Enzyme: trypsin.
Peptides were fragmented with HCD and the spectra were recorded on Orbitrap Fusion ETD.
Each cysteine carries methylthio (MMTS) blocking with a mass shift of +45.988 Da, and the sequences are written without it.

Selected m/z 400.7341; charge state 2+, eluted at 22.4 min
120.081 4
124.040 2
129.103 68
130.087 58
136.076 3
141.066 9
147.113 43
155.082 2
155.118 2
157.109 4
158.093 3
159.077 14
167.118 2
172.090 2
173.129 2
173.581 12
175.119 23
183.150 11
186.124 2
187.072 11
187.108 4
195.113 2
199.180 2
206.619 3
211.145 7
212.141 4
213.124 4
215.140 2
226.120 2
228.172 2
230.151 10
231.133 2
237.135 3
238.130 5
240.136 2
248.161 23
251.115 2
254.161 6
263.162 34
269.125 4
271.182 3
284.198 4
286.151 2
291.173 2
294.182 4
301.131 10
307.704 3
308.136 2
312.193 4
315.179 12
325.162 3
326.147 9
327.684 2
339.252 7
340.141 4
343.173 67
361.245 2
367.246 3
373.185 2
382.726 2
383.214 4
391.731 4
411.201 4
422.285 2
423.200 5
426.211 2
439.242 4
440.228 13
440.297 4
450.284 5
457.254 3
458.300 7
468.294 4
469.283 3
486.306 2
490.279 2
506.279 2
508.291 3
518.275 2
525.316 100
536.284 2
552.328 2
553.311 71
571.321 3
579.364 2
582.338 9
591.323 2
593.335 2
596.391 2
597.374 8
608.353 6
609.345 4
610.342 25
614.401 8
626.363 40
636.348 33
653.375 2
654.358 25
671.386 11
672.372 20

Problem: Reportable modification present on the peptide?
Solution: The answer is no.

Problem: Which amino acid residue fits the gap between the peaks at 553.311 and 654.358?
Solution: The gap amounts to 101.047; the matching residue is threonine (T) at residue mass 101.048.

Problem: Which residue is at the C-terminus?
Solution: Residue: lysine (K).

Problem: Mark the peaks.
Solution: 147.11 is y1 +K | 248.16 is y2 +T | 361.25 is y3 +L | 458.30 is y4 +P | 614.40 is y5 +R | 307.70 is y5++ | 187.07 is b2 +GE | 343.17 is b3 +R | 440.23 is b4 +P | 553.31 is b5 +L | 654.36 is b6 +T | 327.68 is b6++ | 129.10 is y1-H2O | 130.09 is y1-NH3 | 230.15 is y2-H2O | 231.13 is y2-NH3 | 596.39 is y5-H2O | 597.37 is y5-NH3 | 325.16 is b3-H2O | 326.15 is b3-NH3 | 423.20 is b4-NH3 | 536.28 is b5-NH3 | 636.35 is b6-H2O | 159.08 is a2 | 315.18 is a3 | 525.32 is a5 | 626.36 is a6 | 391.73 is parent-H2O++ | 183.15 is int. PL-CO | 211.15 is int. PL | 215.14 is int. LT | 254.16 is int. RP | 286.15 is int. ER | 294.18 is int. PLT-H2O | 312.19 is int. PLT | 367.25 is int. RPL | 468.29 is int. RPLT

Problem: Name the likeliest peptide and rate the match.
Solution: GERPLTK (98%)

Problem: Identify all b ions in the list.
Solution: b2, b3, b4, b5 and b6.

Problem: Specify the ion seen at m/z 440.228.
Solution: Peak at m/z 440.228, assigned b4: the first 4 residues (GERP), charge 1+.

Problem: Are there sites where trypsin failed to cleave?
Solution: No.